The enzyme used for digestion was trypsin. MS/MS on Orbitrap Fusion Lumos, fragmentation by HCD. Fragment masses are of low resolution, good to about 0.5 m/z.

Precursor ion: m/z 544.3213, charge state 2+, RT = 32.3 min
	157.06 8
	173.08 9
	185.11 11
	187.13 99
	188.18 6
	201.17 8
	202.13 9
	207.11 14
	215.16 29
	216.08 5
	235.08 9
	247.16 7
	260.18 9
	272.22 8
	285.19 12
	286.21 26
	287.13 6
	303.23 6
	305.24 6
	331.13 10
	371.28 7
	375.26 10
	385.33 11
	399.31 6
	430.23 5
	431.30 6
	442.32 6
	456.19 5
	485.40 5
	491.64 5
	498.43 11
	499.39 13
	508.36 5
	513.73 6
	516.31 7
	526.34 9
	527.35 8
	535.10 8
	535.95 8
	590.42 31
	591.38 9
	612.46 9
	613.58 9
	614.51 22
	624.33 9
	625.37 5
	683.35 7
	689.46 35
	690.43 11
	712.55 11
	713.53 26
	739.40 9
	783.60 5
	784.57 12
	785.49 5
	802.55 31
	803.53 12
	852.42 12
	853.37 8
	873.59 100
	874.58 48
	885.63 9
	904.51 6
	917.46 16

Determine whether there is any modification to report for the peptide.
Nope.

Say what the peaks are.
260.18 [y2 +LK], 375.26 [y3 +D], 590.42 [y5 +SQ], 689.46 [y6 +V], 802.55 [y7 +L], 873.59 [y8 +A], 215.16 [b2 +TI], 286.21 [b3 +A], 399.31 [b4 +L], 498.43 [b5 +V], 713.53 [b7 +SQ], 784.57 [y7-H2O], 187.13 [a2], 371.28 [a4], 591.38 [y5 isotope], 690.43 [y6 isotope], 803.53 [y7 isotope], 874.58 [y8 isotope]

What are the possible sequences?
TIALVSQDLK
Est. probability: 99%

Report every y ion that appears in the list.
y2, y3, y5, y6, y7 and y8.